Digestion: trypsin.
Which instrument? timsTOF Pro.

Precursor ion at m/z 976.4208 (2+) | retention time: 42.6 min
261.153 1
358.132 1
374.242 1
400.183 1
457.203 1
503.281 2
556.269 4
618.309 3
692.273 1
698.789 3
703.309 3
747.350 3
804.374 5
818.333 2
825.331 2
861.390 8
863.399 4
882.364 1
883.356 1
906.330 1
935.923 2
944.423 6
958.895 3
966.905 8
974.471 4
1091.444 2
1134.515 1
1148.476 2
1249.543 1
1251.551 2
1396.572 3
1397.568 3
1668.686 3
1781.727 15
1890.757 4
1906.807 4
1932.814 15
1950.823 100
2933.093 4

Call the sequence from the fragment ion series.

The 2+ precursor at m/z 976.4208 corresponds to a neutral mass of 1950.827 Da.

y fragments, read from the C-terminus, starting with one water and one proton (19.018):
y2 261.153: +242.135 = a gap that could be E + L/I, or K + N
y3 374.242: +113.089 = L/I
y4 503.281: +129.039 = E
y5 618.309: +115.028 = D
y6 747.350: +129.041 = E
y7 804.374: +57.024 = G
y8 861.390: +57.016 = G
y9 974.471: +113.081 = L/I
y10 1134.515: +160.044 = C(+57.02)
y11 1249.543: +115.028 = D
y12 1396.572: +147.029 = M(+15.99)
y ion 1781.727: +385.155 = an open gap
Whole peptide (MH+) minus the last y ion: 170.11 = a gap that could be A + V, or G + L/I

b series, N-terminal residue first, counted from a proton (1.007):
b ion 400.183: +399.176 = an open gap
b ion 457.203: +57.020 = G
b ion 556.269: +99.066 = V
b ion 703.309: +147.040 = M(+15.99)
b ion 818.333: +115.024 = D
b ion 1091.444: +273.111 = a gap that could be C(+57.02) + L/I, or S + W
b ion 1148.476: +57.032 = G

Across the two ladders, b 400.183 to the complement of y 1781.727: 229.07 = a gap that could be D + N

These singly charged ions give only part of the sequence: [170.11][229.07]GVM(ox)DC(cam)LGGEDEL[242.135]. Read L as L or I.

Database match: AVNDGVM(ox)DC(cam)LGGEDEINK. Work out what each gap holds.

170.11 = AV (calculated 170.106)
229.07 = ND (calculated 229.070)
242.135 = NK (calculated 242.138)
The peptide's calculated mass is 1950.830 Da.

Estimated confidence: near certain
Matched peaks: 1781.727 (y16+); 861.390 (y8+); 944.423 (prec-CH4SO++); 804.374 (y7+); 556.269 (b6+); 974.471 (y9+); 618.309 (y5+); 703.309 (b7+); 1397.568 (y12+ isotope); 1396.572 (y12+); 698.789 (y12++); 747.350 (y6+); 818.333 (b8+); 503.281 (y4+); 1091.444 (b10+); 825.331 (y15-H2O++); 1148.476 (b11+); 457.203 (b5+); 374.242 (y3+); 261.153 (y2+); 1249.543 (y11+); 882.364 (y16-H2O++); 400.183 (b4+); 1134.515 (y10+)